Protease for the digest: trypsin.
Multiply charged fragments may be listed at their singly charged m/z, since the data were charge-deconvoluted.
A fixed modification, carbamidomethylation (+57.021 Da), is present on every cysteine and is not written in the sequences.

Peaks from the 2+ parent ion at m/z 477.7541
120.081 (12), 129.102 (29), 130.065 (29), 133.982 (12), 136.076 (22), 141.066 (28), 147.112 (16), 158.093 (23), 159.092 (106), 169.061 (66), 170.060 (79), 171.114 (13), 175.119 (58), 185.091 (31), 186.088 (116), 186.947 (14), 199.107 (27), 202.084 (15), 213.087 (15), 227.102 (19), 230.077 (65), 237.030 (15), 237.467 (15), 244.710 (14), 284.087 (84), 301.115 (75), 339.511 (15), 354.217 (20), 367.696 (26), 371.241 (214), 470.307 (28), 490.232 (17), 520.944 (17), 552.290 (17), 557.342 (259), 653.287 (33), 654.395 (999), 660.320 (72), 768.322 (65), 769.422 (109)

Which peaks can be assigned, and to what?
y6 (654.395), y5 (557.342), y3 (371.241), b2 (186.088), y7 (769.422), b3-NH3 (284.087), b3 (301.115), b2-NH3 (169.061), int ND (230.077), y1 (175.119), int PS (185.091), y4 (470.307), a2 (158.093), y3-NH3 (354.217), int DP (213.087), int ND-CO (202.084)

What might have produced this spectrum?
- ANDPSVPVR (99%)

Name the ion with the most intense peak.
The peak at m/z 654.395 comes from y6, that is, the last 6 residues (PSVPVR), charge 1+.

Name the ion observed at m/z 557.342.
The peak at m/z 557.342 is y5: the last 5 residues (SVPVR), charge 1+.

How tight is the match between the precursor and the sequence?
From the calculated m/z, 477.7538, an error of +0.6 ppm follows.

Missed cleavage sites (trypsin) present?
No site was missed.